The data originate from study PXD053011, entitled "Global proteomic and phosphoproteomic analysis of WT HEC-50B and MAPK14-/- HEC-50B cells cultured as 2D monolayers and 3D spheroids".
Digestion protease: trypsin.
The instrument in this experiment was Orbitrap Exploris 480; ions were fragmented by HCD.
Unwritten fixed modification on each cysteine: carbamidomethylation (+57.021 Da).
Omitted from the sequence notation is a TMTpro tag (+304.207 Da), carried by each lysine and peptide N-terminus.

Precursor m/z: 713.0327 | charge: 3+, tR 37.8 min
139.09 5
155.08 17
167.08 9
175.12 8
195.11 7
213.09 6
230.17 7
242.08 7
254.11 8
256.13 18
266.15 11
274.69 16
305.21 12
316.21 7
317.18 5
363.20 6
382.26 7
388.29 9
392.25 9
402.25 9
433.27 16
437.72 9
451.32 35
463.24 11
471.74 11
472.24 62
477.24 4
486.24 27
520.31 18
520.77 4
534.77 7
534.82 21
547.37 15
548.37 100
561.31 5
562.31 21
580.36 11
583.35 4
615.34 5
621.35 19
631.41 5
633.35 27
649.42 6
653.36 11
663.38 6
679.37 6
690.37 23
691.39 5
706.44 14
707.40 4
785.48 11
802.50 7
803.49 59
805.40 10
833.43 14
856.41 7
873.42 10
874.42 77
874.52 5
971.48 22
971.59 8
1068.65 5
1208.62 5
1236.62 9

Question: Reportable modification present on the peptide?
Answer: Yes, the peptide has phosphorylation on S6.

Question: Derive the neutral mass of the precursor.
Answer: 2136.076 Da, obtained as 3 × (m/z − 1.00728).

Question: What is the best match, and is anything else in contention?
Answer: QEAGDS(+79.97)PPPAPGTPK, 99%

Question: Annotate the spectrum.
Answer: 451.32 is y1 | 548.37 is y2 | 274.69 is y2²⁺ | 649.42 is y3 | 706.44 is y4 | 803.49 is y5 | 402.25 is y5²⁺ | 874.52 is y6 | 971.59 is y7 | 1068.65 is y8 | 534.82 is y8²⁺ | 583.35 is y9²⁺ | 433.27 is b1 | 562.31 is b2 | 633.35 is b3 | 690.37 is b4 | 805.40 is b5 | 631.41 is y3-H2O | 316.21 is y3-H2O²⁺ | 785.48 is y5-H2O | 615.34 is b3-H2O | 874.42 is b6-H3PO4 | 971.48 is b7-H3PO4 | 1236.62 is b10-H3PO4 | 155.08 is PG internal | 195.11 is PP internal | 256.13 is PGT internal | 266.15 is PPA internal | 363.20 is PPPA internal | 305.21 is whole tag

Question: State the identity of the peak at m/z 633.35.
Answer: The peak at m/z 633.35 belongs to b3, i.e. the first 3 residues (QEA), charge 1+.

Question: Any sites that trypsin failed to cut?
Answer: Missed cleavages: none.

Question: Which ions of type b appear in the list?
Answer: b1, b2, b3, b4 and b5.